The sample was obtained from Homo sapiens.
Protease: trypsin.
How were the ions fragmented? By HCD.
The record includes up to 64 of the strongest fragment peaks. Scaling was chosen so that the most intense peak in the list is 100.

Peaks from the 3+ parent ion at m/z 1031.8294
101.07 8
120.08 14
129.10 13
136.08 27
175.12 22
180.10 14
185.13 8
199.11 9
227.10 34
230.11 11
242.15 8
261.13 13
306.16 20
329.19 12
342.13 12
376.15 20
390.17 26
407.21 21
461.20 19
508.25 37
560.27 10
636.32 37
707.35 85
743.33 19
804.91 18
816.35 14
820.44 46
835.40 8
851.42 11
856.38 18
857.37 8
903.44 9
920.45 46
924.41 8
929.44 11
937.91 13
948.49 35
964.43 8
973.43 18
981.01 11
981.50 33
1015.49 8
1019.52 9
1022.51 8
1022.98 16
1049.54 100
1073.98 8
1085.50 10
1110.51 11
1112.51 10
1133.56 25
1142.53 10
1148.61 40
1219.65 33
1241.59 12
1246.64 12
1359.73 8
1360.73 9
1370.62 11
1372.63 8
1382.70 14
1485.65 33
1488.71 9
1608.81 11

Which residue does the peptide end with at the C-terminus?
Arginine (R).

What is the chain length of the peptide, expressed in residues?
The peptide has 27 residues.

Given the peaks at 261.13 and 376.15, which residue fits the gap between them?
The distance between the peaks is 115.02, which fits the residue mass of aspartate (D), 115.03.

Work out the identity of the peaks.
175.12: y1
306.16: y2
407.21: y3
508.25: y4
636.32: y5
707.35: y6
820.44: y7
948.49: y8
1049.54: y9
1148.61: y10
1219.65: y11
1382.70: y12
1608.81: y14
804.91: y14²⁺
261.13: b2
376.15: b3
835.40: b7
1085.50: b9
1241.59: b11
1370.62: b12
1485.65: b13
743.33: b13²⁺
856.38: b15²⁺
937.91: b16²⁺
973.43: b17²⁺
964.43: b17-H2O²⁺
185.13: int. LA
199.11: int. PE-CO
227.10: int. PE
230.11: int. TQ
242.15: int. QL
342.13: int. EDP
390.17: int. PEY
461.20: int. PEYA
560.27: int. PEYAV
101.07: imm(Q)
136.08: imm(Y)

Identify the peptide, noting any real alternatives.
IM(ox)DPYKASYGVEDPEYAVTQLAQTTMR
ID confidence: almost certain

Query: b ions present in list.
b2, b3, b7, b9, b11, b12, b13, b15, b16 and b17.

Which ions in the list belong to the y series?
y1, y2, y3, y4, y5, y6, y7, y8, y9, y10, y11, y12 and y14.